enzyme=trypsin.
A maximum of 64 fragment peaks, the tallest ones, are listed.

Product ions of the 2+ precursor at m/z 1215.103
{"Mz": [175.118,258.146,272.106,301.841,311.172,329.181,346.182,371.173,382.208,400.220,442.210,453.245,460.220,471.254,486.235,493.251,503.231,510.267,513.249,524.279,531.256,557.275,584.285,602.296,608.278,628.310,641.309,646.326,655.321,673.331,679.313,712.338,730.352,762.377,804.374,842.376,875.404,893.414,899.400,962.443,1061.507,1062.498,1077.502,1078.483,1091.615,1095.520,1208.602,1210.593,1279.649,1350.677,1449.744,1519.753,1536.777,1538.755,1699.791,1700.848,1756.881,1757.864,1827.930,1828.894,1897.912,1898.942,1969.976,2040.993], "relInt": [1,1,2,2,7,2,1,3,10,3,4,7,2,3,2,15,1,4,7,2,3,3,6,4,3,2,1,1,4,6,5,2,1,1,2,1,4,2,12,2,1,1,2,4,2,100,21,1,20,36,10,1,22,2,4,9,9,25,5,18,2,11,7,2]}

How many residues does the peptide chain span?
The peptide is 25 residues long.

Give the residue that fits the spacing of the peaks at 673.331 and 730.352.
The step is 57.021; glycine (G) has residue mass 57.021 and matches it.

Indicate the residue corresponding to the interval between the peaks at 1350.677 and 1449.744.
The interval measures 99.067 and matches valine (V), residue mass 99.068.

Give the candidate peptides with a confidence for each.
MASVAAAAGYSVAALPVGYADFNGR
Reliability: 0.99

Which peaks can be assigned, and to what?
175.118 y1, 258.146 ASV internal, 272.106 b3-H2O, 329.181 ASVA internal, 346.182 y3, 371.173 b4-H2O, 442.210 b5-H2O, 460.220 b5, 493.251 y4, 513.249 b6-H2O, 531.256 b6, 584.285 b7-H2O, 602.296 b7, 608.278 y5, 655.321 b8-H2O, 673.331 b8, 679.313 y6, 712.338 b9-H2O, 730.352 b9, 842.376 y7, 875.404 b10-H2O, 893.414 b10, 899.400 y8, 962.443 b11-H2O, 1061.507 b12-H2O, 1077.502 y10-H2O, 1078.483 y10-NH3, 1095.520 y10, 1208.602 y11, 1279.649 y12, 1350.677 y13, 1449.744 y14, 1519.753 y15-NH3, 1536.777 y15, 1756.881 y17, 1898.942 y19, 1969.976 y20, 2040.993 y21

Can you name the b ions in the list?
b5, b6, b7, b8, b9 and b10.

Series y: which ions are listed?
y1, y3, y4, y5, y6, y7, y8, y10, y11, y12, y13, y14, y15, y17, y19, y20 and y21.

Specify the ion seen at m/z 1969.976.
Ion: y20. m/z: 1969.976. Corresponds to the last 20 residues (AAAGYSVAALPVGYADFNGR), charge 1+.

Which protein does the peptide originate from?
Amidase domain-containing protein (SMACR_07005, A0A8S8ZT19), residues 518 to 542.